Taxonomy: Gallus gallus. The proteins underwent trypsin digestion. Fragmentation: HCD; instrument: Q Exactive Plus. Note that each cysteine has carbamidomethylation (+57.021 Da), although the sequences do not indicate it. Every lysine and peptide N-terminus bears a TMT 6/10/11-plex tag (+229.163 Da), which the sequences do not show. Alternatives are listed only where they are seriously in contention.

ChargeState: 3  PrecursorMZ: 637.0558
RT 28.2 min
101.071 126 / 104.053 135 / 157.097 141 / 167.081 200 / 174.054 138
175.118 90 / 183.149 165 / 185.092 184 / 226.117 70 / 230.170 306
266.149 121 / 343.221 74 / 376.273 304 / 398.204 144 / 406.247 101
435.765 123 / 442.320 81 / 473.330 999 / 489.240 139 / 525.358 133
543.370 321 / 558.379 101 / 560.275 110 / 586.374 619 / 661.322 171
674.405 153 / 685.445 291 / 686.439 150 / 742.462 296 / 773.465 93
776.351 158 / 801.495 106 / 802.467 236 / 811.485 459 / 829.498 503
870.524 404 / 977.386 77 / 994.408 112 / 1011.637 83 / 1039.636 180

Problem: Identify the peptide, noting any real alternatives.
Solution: VSGLVGSPLPSVNPK [0.99]

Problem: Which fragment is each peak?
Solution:
- 376.273: y1+
- 473.330: y2+
- 686.439: y4+
- 773.465: y5+
- 870.524: y6+
- 435.765: y6++
- 586.374: b4+
- 685.445: b5+
- 742.462: b6+
- 829.498: b7+
- 1039.636: b9+
- 811.485: b7-H2O+
- 558.379: a4+
- 1011.637: a9+
- 157.097: internal VG
- 167.081: internal SP-H2O
- 185.092: internal SP
- 398.204: internal PSVN
- 230.170: whole tag

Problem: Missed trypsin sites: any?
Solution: No missed sites.

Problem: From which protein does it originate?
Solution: Protein PAT1 homolog 1 (PATL1, A0A8V0ZKB8), residues 280 to 294.